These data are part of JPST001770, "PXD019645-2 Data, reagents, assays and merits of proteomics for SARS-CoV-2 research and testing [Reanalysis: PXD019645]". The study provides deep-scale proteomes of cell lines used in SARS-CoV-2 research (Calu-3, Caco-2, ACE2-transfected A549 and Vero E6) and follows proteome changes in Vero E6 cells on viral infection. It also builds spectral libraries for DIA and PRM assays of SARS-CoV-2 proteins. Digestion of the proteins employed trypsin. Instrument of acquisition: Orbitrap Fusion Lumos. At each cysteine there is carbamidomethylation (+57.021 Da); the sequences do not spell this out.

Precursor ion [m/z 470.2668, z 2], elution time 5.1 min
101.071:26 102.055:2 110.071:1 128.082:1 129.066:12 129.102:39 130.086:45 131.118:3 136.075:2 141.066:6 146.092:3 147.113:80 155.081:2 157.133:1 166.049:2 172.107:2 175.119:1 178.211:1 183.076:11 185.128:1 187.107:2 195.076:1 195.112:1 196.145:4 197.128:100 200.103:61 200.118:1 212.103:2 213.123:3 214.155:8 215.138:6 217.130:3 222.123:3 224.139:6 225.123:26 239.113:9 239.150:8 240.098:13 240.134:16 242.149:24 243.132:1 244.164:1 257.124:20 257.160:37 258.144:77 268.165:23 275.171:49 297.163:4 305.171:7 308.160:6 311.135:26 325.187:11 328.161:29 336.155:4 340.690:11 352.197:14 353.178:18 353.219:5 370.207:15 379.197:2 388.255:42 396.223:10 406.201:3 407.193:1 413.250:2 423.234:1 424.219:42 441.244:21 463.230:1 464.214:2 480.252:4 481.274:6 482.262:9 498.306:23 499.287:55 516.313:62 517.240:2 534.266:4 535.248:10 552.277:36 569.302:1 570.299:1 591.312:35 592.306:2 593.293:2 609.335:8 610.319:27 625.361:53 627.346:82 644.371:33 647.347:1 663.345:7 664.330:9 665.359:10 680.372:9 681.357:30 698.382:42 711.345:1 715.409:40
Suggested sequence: (pyro)-QAQLQIQK (fair, 75%)
Assigned peaks:
| m/z | ion |
|---|---|
| 147.11 | y(1) |
| 275.17 | y(2) |
| 388.26 | y(3) |
| 516.31 | y(4) |
| 183.08 | b(2) |
| 311.14 | b(3) |
| 424.22 | b(4) |
| 552.28 | b(5) |
| 665.36 | b(6) |
| 129.10 | y(1)-H2O |
| 130.09 | y(1)-NH3 |
| 257.16 | y(2)-H2O |
| 258.14 | y(2)-NH3 |
| 498.31 | y(4)-H2O |
| 499.29 | y(4)-NH3 |
| 166.05 | b(2)-NH3 |
| 407.19 | b(4)-NH3 |
| 534.27 | b(5)-H2O |
| 535.25 | b(5)-NH3 |
| 647.35 | b(6)-H2O |
| 155.08 | a(2) |
| 396.22 | a(4) |
| 370.21 | QLQ internal |
| 441.24 | AQLQ internal |
| 101.07 | imm(Q) |